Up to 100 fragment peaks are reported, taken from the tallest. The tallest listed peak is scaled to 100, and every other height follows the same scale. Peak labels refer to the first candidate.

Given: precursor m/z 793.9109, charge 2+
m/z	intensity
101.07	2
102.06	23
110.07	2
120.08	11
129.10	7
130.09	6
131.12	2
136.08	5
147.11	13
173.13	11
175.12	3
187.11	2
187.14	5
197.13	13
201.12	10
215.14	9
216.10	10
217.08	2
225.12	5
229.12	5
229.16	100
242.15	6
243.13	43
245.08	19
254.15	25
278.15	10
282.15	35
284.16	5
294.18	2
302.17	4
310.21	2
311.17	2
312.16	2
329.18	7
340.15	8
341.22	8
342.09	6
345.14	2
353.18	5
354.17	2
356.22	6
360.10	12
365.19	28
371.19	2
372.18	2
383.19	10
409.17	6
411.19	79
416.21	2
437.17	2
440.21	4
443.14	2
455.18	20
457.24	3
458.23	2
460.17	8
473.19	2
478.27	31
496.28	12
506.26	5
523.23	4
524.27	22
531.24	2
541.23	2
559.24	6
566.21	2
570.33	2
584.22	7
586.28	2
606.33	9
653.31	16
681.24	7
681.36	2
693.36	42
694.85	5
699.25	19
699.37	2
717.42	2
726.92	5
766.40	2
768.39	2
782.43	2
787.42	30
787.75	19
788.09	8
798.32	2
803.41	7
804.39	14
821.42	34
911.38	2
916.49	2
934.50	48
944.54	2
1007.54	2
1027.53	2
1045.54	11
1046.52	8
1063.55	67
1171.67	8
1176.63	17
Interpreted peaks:
411.19  b4
1063.55  y9
934.50  y8
243.13  internal LE
693.36  y6
282.15  b3
821.42  y7
478.27  y4
365.19  y3
254.15  a3
102.06  imm. E
524.27  b5
1176.63  y10
653.31  b6
804.39  y7-NH3
147.11  y1
496.28  a5
1045.54  y9-H2O
173.13  internal LS-CO
216.10  internal QS
383.19  a4
278.15  y2
201.12  internal LS
606.33  y5
215.14  internal LE-CO
1046.52  y9-NH3
129.10  y1-H2O
329.18  internal LQS
803.41  y7-H2O
130.09  y1-NH3
356.22  internal LEI
242.15  internal LQ
506.26  b5-H2O
225.12  internal LE-H2O
353.18  internal ELQ-H2O
457.24  internal LQSQ
101.07  imm. Q
311.17  internal LQS-H2O
416.21  internal SQLS
372.18  internal EIE
354.17  internal EIE-H2O
916.49  y8-H2O
458.23  internal ELQS
371.19  internal ELQ
766.40  b7
Interpretation: [Gln->pyro-Glu]-QGLEIELQSQLSMK
Certainty: 99%
PTMs: cyclisation to pyroglutamate on the N-terminus; Error: +3.2 ppm; Intensity explained: 64%; Backbone bonds with an ion: 11 of 13; Order taken from the database: Q1-L3

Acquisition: Sample organism: Homo sapiens. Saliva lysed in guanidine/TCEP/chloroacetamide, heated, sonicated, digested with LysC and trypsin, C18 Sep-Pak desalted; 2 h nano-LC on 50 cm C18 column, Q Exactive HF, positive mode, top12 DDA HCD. Recorded for this sample: material: stimulated saliva; extract: LysC and trypsin digest; method: nano-LC C18 reversed phase, Q Exactive HF, top12 DDA HCD. Peptides were fragmented with HCD.